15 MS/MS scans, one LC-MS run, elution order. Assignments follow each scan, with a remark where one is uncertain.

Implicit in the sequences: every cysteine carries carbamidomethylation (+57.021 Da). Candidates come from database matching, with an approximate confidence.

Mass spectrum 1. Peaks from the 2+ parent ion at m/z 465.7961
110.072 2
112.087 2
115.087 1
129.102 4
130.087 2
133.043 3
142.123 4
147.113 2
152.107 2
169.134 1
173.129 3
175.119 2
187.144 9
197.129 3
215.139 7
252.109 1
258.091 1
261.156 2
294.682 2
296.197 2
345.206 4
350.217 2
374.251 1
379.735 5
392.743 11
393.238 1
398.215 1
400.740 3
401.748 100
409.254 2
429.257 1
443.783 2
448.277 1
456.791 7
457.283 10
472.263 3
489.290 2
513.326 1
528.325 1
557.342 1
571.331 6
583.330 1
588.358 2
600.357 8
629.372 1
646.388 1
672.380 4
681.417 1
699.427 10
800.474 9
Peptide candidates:
  LTVSRARK: secure
PTMs: none | Molecular formula: C39H75N15O11
Interpreted peaks: {"147.113": "y1+", "374.251": "y3+", "409.254": "y7++", "215.139": "b2+", "557.342": "b5+", "392.743": "b7++", "129.102": "y1-H2O+", "130.087": "y1-NH3+", "513.326": "y4-NH3+", "600.357": "y5-NH3+", "699.427": "y6-NH3+", "350.217": "y6-NH3++", "800.474": "y7-NH3+", "400.740": "y7-NH3++", "197.129": "b2-H2O+", "296.197": "b3-H2O+", "187.144": "a2+", "456.791": "precursor-H2O++", "457.283": "precursor-NH3++", "112.087": "Imm-R-NH3"}

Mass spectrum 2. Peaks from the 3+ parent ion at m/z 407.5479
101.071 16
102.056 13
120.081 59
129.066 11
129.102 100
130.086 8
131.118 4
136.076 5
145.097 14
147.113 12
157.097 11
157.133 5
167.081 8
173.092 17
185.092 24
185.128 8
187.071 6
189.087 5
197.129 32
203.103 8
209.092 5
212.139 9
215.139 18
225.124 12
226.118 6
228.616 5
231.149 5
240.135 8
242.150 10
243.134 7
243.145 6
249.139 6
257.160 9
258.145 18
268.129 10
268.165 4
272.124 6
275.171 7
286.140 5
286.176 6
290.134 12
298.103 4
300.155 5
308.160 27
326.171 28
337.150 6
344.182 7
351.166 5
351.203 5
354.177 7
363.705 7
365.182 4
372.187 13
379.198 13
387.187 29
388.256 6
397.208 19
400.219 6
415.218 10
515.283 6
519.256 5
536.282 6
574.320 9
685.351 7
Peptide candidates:
  KNEFQGELQK: secure
PTMs: none | Molecular formula: C53H85N15O18
Interpreted peaks: {"147.113": "y1+", "275.171": "y2+", "388.256": "y3+", "574.320": "y5+", "243.145": "b2+", "372.187": "b3+", "519.256": "b4+", "129.102": "y1-H2O+", "130.086": "y1-NH3+", "257.160": "y2-H2O+", "258.145": "y2-NH3+", "685.351": "y6-NH3+", "226.118": "b2-NH3+", "354.177": "b3-H2O+", "300.155": "internal GEL", "101.071": "Imm-Q", "102.056": "Imm-E", "120.081": "Imm-F"}

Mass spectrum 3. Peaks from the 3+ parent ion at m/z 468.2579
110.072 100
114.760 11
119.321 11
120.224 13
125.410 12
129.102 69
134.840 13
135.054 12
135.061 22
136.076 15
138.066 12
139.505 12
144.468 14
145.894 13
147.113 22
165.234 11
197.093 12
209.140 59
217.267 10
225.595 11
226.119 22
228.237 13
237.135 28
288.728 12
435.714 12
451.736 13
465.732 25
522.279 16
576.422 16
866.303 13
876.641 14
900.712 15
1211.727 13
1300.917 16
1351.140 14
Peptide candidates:
  HVYPRNYIVNK: probable
PTMs: none | Molecular formula: C65H99N19O16
Interpreted peaks: {"147.113": "y1+", "237.135": "b2+", "465.732": "b7++", "522.279": "b8++", "129.102": "y1-H2O+", "209.140": "a2+", "110.072": "Imm-H", "136.076": "Imm-Y"}

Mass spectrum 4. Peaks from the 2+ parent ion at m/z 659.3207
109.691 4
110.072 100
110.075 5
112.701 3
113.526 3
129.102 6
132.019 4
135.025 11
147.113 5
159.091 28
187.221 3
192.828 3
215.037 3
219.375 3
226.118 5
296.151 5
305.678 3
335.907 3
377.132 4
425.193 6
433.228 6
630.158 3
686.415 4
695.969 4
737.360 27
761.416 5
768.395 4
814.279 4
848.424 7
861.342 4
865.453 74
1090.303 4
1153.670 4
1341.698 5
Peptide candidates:
  [+42.0106]-SWHPQYRSSK: probable
PTMs: acetylation on the N-terminus | Molecular formula: C59H84N18O17
Interpreted peaks: {"147.113": "y1+", "768.395": "y6+", "865.453": "y7+", "433.228": "y7++", "129.102": "y1-H2O+", "848.424": "y7-NH3+", "425.193": "a3+", "226.118": "internal PQ", "110.072": "Imm-H", "159.091": "Imm-W"}

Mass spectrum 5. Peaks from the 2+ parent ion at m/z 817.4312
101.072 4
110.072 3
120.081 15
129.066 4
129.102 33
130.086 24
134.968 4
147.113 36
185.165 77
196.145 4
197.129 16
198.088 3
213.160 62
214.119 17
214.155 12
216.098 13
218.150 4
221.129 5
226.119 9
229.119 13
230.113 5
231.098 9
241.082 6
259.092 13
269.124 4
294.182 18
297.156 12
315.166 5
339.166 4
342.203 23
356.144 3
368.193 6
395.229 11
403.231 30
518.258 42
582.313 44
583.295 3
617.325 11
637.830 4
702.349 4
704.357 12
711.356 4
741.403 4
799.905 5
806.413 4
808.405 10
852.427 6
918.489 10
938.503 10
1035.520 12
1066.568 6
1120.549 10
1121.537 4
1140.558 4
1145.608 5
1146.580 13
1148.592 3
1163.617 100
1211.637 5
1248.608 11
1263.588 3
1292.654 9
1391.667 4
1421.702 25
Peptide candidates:
  IVEEPQSNRSVTFK: secure
PTMs: none | Molecular formula: C71H116N20O24
Interpreted peaks: {"147.113": "y1+", "294.182": "y2+", "395.229": "y3+", "938.503": "y8+", "1066.568": "y9+", "1163.617": "y10+", "582.313": "y10++", "1292.654": "y11+", "1421.702": "y12+", "711.356": "y12++", "213.160": "b2+", "342.203": "b3+", "1140.558": "b10+", "129.102": "y1-H2O+", "130.086": "y1-NH3+", "1145.608": "y10-H2O+", "637.830": "y11-H2O++", "702.349": "y12-H2O++", "1035.520": "b9-H2O+", "185.165": "a2+", "198.088": "internal QS-H2O", "216.098": "internal QS", "226.119": "internal PQ", "229.119": "internal VE", "231.098": "internal EE-CO", "241.082": "internal EE-H2O", "259.092": "internal EE", "356.144": "internal EEP", "583.295": "internal PQSNR", "101.072": "Imm-Q", "120.081": "Imm-F"}

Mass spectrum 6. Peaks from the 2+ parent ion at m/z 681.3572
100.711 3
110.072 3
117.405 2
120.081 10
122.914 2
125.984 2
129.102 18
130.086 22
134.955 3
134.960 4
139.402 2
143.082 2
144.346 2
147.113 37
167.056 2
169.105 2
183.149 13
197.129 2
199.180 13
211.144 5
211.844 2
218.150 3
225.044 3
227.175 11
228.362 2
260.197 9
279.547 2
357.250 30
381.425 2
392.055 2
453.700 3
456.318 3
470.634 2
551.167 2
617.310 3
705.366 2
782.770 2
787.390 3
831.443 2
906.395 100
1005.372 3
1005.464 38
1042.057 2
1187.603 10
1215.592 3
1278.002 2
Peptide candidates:
  AAFERESDVPLK: probable
PTMs: none | Molecular formula: C60H96N16O20
Interpreted peaks: {"147.113": "y1+", "260.197": "y2+", "357.250": "y3+", "456.318": "y4+", "143.082": "b2+", "906.395": "b8+", "453.700": "b8++", "1005.464": "b9+", "1215.592": "b11+", "129.102": "y1-H2O+", "130.086": "y1-NH3+", "1187.603": "a11+", "183.149": "internal PL-CO", "197.129": "internal VP", "211.144": "internal PL", "120.081": "Imm-F"}

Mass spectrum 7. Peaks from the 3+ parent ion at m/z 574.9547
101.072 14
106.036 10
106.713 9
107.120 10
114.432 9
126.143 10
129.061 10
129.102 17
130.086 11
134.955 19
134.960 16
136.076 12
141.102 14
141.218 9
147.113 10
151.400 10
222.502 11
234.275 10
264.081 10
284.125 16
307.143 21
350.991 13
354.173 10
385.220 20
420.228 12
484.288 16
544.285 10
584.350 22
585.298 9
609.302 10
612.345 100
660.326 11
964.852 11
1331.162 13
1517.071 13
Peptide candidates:
  IRDVQPADSGTYLCK: probable
PTMs: only the fixed ones | Molecular formula: C73H119N21O25S
Interpreted peaks: {"147.113": "y1+", "307.143": "y2+", "420.228": "y3+", "385.220": "b3+", "484.288": "b4+", "612.345": "b5+", "129.102": "y1-H2O+", "130.086": "y1-NH3+", "584.350": "a5+", "284.125": "internal PAD", "101.072": "Imm-Q", "136.076": "Imm-Y"}

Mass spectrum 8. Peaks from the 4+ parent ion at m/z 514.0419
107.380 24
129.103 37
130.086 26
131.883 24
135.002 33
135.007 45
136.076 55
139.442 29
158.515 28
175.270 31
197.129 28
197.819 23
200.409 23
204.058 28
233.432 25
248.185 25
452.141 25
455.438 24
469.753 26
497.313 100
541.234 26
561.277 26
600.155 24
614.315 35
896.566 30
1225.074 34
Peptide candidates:
  KLEEGGPVYSPPAQVVVRK: uncertain
Interpreted peaks: {"896.566": "y8+", "497.313": "y9++", "614.315": "b6+", "129.103": "y1-H2O+", "130.086": "y1-NH3+", "136.076": "Imm-Y"}

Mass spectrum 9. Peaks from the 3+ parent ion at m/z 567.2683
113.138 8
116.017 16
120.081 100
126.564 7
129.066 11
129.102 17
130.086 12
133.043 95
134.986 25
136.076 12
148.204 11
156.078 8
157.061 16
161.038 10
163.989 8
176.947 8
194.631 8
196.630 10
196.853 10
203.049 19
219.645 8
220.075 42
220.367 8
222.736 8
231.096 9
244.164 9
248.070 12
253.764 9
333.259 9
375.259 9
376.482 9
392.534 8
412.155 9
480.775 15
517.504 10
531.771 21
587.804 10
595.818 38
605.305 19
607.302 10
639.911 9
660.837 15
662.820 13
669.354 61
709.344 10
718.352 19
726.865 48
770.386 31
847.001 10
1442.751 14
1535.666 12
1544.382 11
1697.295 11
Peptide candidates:
  CSDFTEEICRRVK: probable
PTMs: only the fixed ones | Molecular formula: C69H114N22O24S2
Interpreted peaks: {"480.775": "y7++", "595.818": "y9++", "669.354": "y10++", "726.865": "y11++", "770.386": "y12++", "248.070": "b2+", "129.102": "y1-H2O+", "130.086": "y1-NH3+", "660.837": "y10-NH3++", "718.352": "y11-NH3++", "1535.666": "b12-H2O+", "133.043": "a1+", "220.075": "a2+", "231.096": "internal TE", "120.081": "Imm-F"}

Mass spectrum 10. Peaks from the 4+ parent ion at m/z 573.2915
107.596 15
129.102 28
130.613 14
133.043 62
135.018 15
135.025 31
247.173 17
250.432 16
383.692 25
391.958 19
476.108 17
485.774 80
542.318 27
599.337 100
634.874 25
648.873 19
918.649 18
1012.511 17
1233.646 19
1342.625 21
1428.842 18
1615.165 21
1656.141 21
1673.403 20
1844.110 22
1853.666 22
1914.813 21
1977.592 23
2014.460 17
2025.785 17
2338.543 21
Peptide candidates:
  SDRLRTIQLNVCNSEEVEK: uncertain
Interpreted peaks: {"485.774": "b8++", "542.318": "b9++", "599.337": "b10++", "648.873": "b11++", "129.102": "y1-H2O+", "133.043": "Imm-C(cam)"}

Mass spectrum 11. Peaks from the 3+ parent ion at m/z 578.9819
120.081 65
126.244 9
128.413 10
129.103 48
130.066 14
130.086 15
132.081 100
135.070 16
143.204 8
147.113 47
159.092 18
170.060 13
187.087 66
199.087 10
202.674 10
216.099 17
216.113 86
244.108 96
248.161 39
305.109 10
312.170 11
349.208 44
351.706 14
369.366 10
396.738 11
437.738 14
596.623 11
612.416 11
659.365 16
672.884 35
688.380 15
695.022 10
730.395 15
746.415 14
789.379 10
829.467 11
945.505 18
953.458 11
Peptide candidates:
  GWFAGRNLAVSQVTTK: probable
PTMs: none | Molecular formula: C78H123N23O22
Interpreted peaks: {"147.113": "y1+", "248.161": "y2+", "349.208": "y3+", "672.884": "y13++", "746.415": "y14++", "244.108": "b2+", "789.379": "b7+", "129.103": "y1-H2O+", "130.086": "y1-NH3+", "216.113": "a2+", "216.099": "internal SQ", "120.081": "Imm-F", "159.092": "Imm-W"}

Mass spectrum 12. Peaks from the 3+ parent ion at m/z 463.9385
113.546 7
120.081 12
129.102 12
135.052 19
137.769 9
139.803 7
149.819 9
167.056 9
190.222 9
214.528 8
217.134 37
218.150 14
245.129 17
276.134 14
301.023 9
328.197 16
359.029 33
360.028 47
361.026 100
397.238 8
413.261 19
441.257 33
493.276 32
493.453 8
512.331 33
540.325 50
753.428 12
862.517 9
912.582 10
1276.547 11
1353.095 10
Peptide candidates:
  QRGVVPFIFQAK: probable
PTMs: none | Molecular formula: C66H104N18O15
Interpreted peaks: {"218.150": "y2+", "493.276": "y4+", "753.428": "y6+", "441.257": "b4+", "540.325": "b5+", "129.102": "y1-H2O+", "328.197": "y3-H2O+", "413.261": "a4+", "512.331": "a5+", "120.081": "Imm-F"}

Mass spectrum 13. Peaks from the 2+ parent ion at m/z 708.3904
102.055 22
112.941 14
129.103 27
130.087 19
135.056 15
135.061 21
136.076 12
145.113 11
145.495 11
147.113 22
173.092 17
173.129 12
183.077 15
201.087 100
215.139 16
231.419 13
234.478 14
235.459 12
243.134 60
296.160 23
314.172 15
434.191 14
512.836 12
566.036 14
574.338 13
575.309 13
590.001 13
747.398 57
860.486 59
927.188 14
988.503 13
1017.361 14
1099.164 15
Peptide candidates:
  EALEILNTNSLAK: probable
PTMs: none | Molecular formula: C61H106N16O22
Interpreted peaks: {"147.113": "y1+", "747.398": "y7+", "860.486": "y8+", "201.087": "b2+", "314.172": "b3+", "129.103": "y1-H2O+", "130.087": "y1-NH3+", "183.077": "b2-H2O+", "296.160": "b3-H2O+", "102.055": "a1+", "173.092": "a2+", "215.139": "internal LE-CO", "243.134": "internal LE"}

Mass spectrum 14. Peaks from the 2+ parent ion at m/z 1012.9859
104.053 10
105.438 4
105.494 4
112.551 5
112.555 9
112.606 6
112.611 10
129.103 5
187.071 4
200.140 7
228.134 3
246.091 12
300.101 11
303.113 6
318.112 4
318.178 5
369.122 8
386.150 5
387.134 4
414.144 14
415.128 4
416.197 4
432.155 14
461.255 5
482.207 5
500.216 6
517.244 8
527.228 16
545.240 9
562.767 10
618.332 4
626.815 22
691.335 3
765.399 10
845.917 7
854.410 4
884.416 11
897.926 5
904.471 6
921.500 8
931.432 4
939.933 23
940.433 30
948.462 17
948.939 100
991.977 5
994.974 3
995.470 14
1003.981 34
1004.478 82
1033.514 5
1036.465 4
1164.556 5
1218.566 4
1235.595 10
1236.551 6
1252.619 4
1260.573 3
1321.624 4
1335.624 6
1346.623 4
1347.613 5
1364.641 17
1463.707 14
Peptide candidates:
  EGMNIVEAMERFGSRNGK: secure
PTMs: none | Molecular formula: C83H137N27O28S2
Interpreted peaks: {"318.178": "y3+", "618.332": "y6+", "765.399": "y7+", "921.500": "y8+", "1252.619": "y11+", "626.815": "y11++", "691.335": "y12++", "948.462": "y17++", "187.071": "b2+", "318.112": "b3+", "432.155": "b4+", "545.240": "b5+", "1260.573": "b11+", "854.410": "b15++", "939.933": "b17++", "129.103": "y1-H2O+", "904.471": "y8-NH3+", "1033.514": "y9-NH3+", "1164.556": "y10-NH3+", "1235.595": "y11-NH3+", "1364.641": "y12-NH3+", "1463.707": "y13-NH3+", "845.917": "y15-NH3++", "300.101": "b3-H2O+", "414.144": "b4-H2O+", "415.128": "b4-NH3+", "527.228": "b5-H2O+", "517.244": "a5+", "1003.981": "precursor-H2O++", "1004.478": "precursor-NH3++", "200.140": "internal NI-CO", "228.134": "internal NI", "246.091": "internal MN", "303.113": "internal GMN", "416.197": "internal GMNI", "104.053": "Imm-M", "940.433": "b17++ iso1"}

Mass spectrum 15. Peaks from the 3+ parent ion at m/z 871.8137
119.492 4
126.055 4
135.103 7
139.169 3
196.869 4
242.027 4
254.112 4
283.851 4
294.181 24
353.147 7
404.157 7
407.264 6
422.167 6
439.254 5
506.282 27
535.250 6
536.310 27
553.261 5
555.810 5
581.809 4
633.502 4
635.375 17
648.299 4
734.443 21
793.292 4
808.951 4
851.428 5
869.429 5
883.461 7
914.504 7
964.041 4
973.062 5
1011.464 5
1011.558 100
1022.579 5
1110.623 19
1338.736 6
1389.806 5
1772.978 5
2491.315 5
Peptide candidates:
  EGPSSIVQAPPVLEVVPPLGRQESK: uncertain
Interpreted peaks: {"914.504": "y8+", "1011.558": "y9+", "506.282": "y9++", "1110.623": "y10+", "555.810": "y10++", "1338.736": "y12+", "869.429": "b9+", "964.041": "y18-NH3++", "353.147": "b4-H2O+", "553.261": "b6-H2O+", "851.428": "b9-H2O+", "294.181": "internal PPV", "407.264": "internal PPVL", "439.254": "internal PVLE", "536.310": "internal PPVLE", "635.375": "internal PPVLEV"}

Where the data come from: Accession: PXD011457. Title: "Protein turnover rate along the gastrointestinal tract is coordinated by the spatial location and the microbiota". Species of origin: Mus musculus. Recorded for this sample: fraction: SAX fraction pH 11. Digestion enzyme: trypsin. The method of fragmentation was HCD.